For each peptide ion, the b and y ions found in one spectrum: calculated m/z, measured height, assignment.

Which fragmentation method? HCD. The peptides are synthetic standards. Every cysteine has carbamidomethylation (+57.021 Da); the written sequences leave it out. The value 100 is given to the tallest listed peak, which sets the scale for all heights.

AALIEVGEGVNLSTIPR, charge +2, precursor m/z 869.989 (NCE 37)
BEGIN PEAKS
<143.081, 16> b2
<175.119, 13> y1
<256.166, 100> b3
<272.172, 58> y2
<369.250, 15> b4
<385.256, 11> y3
<486.303, 10> y4
<498.292, 10> b5
<573.336, 24> y5
<597.361, 2> b6
<654.382, 1> b7
<686.420, 9> y6
<783.425, 6> b8
<800.462, 25> y7
<899.531, 8> y8
<939.515, 2> b10
<956.552, 50> y9
<1085.595, 18> y10
<1142.616, 99> y11
<1241.685, 47> y12
<1370.727, 46> y13
<1483.812, 8> y14
END PEAKS

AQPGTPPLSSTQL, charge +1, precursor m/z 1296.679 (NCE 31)
BEGIN PEAKS
<200.103, 1> b2
<297.156, 2> b3
<455.225, 1> b5
<552.278, 1> b6
<745.409, 8> y7
<762.414, 1> b8
<842.462, 100> y8
<849.446, 2> b9
<943.509, 3> y9
<1000.531, 1> y10
<1097.584, 33> y11
END PEAKS

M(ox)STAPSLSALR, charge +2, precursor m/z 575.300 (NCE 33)
BEGIN PEAKS
<175.119, 6> y1
<235.075, 33> b2
<288.203, 1> y2
<336.122, 7> b3
<359.240, 2> y3
<372.224, 21> y7^2
<407.159, 2> b4
<407.743, 1> y8^2
<446.272, 7> y4
<559.356, 5> y5
<646.388, 9> y6
<743.441, 100> y7
<814.478, 29> y8
<915.526, 19> y9
<1002.558, 7> y10
END PEAKS

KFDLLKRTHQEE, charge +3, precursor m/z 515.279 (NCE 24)
BEGIN PEAKS
<148.060, 27> y1
<276.171, 2> b2
<277.103, 4> y2
<391.198, 5> b3
<405.162, 5> y3
<451.285, 3> b7^2
<570.338, 25> b9^2
<577.320, 11> y9^2
<634.367, 21> b10^2
<634.833, 39> y10^2
<698.888, 15> b11^2
<708.367, 100> y11^2
END PEAKS

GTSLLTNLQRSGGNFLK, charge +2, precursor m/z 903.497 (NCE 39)
BEGIN PEAKS
<147.113, 85> y1
<159.076, 23> b2
<246.108, 40> b3
<260.197, 42> y2
<359.193, 26> b4
<722.383, 21> y7
<878.484, 25> y8
<1006.543, 28> y9
<1084.611, 17> b10
<1119.627, 17> y10
<1233.670, 47> y11
<1285.686, 11> b13
<1334.718, 100> y12
<1399.729, 32> b14
<1447.802, 51> y13
END PEAKS